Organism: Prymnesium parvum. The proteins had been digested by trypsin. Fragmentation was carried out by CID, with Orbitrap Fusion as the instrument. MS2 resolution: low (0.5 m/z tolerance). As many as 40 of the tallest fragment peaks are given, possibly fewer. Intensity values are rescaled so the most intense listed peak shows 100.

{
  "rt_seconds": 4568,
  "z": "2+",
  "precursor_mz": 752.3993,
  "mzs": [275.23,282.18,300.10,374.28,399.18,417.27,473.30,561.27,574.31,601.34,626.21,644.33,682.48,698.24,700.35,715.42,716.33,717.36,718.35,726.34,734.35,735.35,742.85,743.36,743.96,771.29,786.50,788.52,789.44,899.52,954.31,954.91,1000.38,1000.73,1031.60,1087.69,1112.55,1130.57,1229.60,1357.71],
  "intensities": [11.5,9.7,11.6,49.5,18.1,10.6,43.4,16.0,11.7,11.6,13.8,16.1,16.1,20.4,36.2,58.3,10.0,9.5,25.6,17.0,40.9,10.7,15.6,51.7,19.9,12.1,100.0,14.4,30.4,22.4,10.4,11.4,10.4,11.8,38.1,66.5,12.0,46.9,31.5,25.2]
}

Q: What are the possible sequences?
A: DTTVSTLANQVVQK
Chance of being right: 99%
Lower-ranked matches: none found

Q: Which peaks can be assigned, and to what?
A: 275.23 y2, 300.10 b3-18, 374.28 y3, 399.18 b4-18, 417.27 b4, 473.30 y4, 601.34 y5, 644.33 y12^2, 700.35 b7-18, 715.42 y6, 716.33 y6+i, 718.35 b7, 743.36 precursor-18^2, 786.50 y7, 789.44 b8, 899.52 y8, 1000.73 y9, 1031.60 b10, 1087.69 y10, 1112.55 b11-18, 1130.57 b11, 1229.60 b12, 1357.71 b13